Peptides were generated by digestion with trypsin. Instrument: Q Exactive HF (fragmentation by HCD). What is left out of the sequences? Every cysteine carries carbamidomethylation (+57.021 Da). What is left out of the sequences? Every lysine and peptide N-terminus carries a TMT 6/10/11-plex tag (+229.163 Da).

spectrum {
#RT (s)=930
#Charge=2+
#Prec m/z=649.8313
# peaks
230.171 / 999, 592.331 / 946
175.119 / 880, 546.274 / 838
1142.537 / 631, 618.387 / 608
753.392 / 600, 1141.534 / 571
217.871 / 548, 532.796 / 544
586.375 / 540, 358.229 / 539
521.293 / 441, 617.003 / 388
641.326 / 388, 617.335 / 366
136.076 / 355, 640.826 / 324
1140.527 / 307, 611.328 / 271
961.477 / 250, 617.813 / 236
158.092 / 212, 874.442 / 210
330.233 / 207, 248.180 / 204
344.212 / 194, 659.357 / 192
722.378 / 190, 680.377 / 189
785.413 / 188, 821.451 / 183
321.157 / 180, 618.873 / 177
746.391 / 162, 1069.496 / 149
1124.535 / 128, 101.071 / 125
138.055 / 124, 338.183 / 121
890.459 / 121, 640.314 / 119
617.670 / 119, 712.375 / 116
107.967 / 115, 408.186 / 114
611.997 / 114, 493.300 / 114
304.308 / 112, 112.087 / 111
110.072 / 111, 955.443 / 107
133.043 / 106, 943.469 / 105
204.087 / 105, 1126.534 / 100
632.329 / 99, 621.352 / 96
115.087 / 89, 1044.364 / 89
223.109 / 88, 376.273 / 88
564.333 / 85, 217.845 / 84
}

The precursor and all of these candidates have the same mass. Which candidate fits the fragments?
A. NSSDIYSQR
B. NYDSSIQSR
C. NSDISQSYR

Selected: C, NSDISQSYR. b and y ions with a match: 5 for A, 4 for B and 12 for C.

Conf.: 99%
Peak identities: 230.17 [intact tag]; 175.12 [y1]; 546.27 [b3]; 753.39 [y6]; 641.33 [precursor-NH3++]; 136.08 [immonium Y]; 640.83 [precursor-H2O++]; 961.48 [b7]; 158.09 [y1-NH3]; 874.44 [b6]; 344.21 [b1]; 659.36 [b4]; 321.16 [y2-NH3]; 746.39 [b5]; 1124.54 [b8]; 101.07 [immonium Q]; 338.18 [y2]; 640.31 [y5]; 408.19 [y3-NH3]; 112.09 [immonium R-NH3]; 955.44 [y8]; 943.47 [b7-H2O]